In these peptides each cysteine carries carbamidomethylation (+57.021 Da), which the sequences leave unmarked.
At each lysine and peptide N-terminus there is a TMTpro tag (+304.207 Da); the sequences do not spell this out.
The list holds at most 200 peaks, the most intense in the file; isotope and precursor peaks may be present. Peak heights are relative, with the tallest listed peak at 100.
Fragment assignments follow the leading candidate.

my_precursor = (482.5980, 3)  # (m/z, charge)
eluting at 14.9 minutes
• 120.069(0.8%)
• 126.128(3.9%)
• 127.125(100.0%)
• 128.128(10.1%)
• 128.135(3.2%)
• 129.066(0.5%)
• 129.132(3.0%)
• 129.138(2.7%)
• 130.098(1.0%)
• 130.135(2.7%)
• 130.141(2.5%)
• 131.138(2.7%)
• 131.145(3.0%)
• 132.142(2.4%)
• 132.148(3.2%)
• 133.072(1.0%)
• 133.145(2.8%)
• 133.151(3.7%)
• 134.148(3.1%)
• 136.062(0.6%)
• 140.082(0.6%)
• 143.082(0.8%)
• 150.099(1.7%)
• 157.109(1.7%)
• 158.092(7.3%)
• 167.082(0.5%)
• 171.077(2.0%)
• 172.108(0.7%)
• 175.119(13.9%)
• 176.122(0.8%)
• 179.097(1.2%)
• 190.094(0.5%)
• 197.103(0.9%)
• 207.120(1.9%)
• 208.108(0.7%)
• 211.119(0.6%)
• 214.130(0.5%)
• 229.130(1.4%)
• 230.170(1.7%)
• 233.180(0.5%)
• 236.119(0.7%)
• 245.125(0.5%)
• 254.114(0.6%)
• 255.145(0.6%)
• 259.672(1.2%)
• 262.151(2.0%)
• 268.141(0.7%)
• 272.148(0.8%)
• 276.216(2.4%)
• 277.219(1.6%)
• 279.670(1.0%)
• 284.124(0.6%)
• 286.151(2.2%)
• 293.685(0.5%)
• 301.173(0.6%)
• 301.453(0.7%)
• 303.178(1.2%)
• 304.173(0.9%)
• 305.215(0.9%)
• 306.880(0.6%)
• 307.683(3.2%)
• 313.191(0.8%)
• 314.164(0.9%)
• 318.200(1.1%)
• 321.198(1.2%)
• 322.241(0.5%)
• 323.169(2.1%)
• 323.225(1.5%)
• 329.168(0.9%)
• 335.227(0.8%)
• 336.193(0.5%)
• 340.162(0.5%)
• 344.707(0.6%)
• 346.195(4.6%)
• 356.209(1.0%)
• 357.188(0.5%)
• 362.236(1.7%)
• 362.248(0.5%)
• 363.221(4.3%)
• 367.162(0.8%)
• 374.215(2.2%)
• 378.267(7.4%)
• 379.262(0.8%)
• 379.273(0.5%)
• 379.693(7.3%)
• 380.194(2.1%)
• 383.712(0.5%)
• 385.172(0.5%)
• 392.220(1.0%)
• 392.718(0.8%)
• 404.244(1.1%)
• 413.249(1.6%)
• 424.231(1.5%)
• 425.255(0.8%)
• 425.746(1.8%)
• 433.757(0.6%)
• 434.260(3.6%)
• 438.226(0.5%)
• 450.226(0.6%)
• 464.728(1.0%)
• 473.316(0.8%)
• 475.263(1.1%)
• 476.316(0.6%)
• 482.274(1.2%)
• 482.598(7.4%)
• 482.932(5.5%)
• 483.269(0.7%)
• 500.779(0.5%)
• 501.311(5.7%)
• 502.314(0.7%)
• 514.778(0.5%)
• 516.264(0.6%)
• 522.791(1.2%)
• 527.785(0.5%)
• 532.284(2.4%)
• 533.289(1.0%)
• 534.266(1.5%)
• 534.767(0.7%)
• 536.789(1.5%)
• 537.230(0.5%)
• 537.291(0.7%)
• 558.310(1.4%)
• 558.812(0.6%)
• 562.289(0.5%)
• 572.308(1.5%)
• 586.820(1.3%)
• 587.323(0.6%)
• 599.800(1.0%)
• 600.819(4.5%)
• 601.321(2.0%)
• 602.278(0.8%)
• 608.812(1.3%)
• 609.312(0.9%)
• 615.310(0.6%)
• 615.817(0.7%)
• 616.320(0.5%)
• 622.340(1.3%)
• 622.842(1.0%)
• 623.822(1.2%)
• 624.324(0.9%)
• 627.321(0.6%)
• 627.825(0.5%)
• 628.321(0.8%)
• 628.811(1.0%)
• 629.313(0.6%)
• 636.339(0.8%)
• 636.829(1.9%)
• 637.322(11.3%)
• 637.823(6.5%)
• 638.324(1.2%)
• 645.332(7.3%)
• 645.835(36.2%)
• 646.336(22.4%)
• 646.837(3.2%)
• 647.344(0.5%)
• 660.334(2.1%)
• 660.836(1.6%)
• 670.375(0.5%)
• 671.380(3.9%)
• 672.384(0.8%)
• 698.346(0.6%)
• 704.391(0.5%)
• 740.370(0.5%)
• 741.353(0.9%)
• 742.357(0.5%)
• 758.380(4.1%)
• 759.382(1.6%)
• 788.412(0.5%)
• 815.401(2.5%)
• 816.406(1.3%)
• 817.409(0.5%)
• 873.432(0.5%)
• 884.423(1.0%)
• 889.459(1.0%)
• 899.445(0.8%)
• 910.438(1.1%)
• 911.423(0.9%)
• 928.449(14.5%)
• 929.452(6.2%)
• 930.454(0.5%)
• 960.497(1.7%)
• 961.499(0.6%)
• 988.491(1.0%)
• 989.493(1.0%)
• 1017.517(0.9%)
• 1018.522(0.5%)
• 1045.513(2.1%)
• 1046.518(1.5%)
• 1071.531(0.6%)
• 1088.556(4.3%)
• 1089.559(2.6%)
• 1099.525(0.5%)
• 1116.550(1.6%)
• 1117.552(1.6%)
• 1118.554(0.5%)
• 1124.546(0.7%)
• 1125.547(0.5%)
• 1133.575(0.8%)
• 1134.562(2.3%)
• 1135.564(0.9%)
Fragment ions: 126.128 = reporter ion; 127.125 = reporter ion; 128.128 = reporter ion; 128.135 = reporter ion; 129.066 = internal AG; 129.132 = reporter ion; 129.138 = reporter ion; 130.135 = reporter ion; 130.141 = reporter ion; 131.138 = reporter ion; 131.145 = reporter ion; 132.142 = reporter ion; 132.148 = reporter ion; 133.145 = reporter ion; 133.151 = reporter ion; 134.148 = reporter ion; 143.082 = internal P(+15.99)G-CO; 157.109 = y(1)-H2O; 158.092 = y(1)-NH3; 171.077 = internal P(+15.99)G; 175.119 = y(1); 176.122 = y(1) 13C; 179.097 = y(4)-NH3^2; 229.130 = y(2)-NH3; 259.672 = b(2)^2; 284.124 = internal P(+15.99)GP(+15.99); 286.151 = y(3)-NH3; 303.178 = y(3); 305.215 = cleaved tag; 307.683 = b(3)-NH3^2; 314.164 = y(7)-H2O^2; 323.169 = y(7)^2; 336.193 = b(4)-NH3^2; 344.707 = b(4)^2; 357.188 = y(4)-NH3; 362.236 = b(1); 374.215 = y(4); 379.693 = y(8)^2; 380.194 = y(8)^2 13C; 385.172 = internal P(+15.99)P(+15.99)GT; 464.728 = y(10)^2; 475.263 = y(5); 482.598 = p^3; 482.932 = p^3 13C; 483.269 = p^3 13C2; 501.311 = b(2)-NH3; 502.314 = b(2)-NH3 13C; 527.785 = b(8)-H2O^2; 532.284 = y(6); 533.289 = y(6) 13C; 534.266 = y(11)-NH3^2; 534.767 = y(11)-NH3^2 13C; 536.789 = b(8)^2; 537.291 = b(8)^2 13C; 572.308 = b(9)^2; 600.819 = b(10)^2; 601.321 = b(10)^2 13C; 627.321 = y(7)-H2O; 636.339 = b(11)^2; 645.332 = y(7); 671.380 = b(4)-NH3; 672.384 = b(4)-NH3 13C; 740.370 = y(8)-H2O; 741.353 = y(8)-NH3; 742.357 = y(8)-NH3 13C; 758.380 = y(8); 759.382 = y(8) 13C; 815.401 = y(9); 816.406 = y(9) 13C; 817.409 = y(9) 13C2; 910.438 = y(10)-H2O; 911.423 = y(10)-NH3; 928.449 = y(10); 929.452 = y(10) 13C; 930.454 = y(10) 13C2
Assignment: GRP(+15.99)GP(+15.99)P(+15.99)GTAGAR (prob. 90%)
Modified residues: oxidation on P3, oxidation on P5 and oxidation on P6
Theoretical neutral mass: 1444.7707 Da
Backbone bonds with an ion: 11 of 11
From protein: Collagen alpha-1(I) chain (Col1a1, P11087)
Position in protein: 300-311
Protein's organism: Mus musculus

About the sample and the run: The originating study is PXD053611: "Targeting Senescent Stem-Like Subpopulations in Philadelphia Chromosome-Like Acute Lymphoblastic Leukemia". Organism(s): Mus musculus. Digestion of the proteins employed trypsin. Acquired on Q Exactive HF with HCD.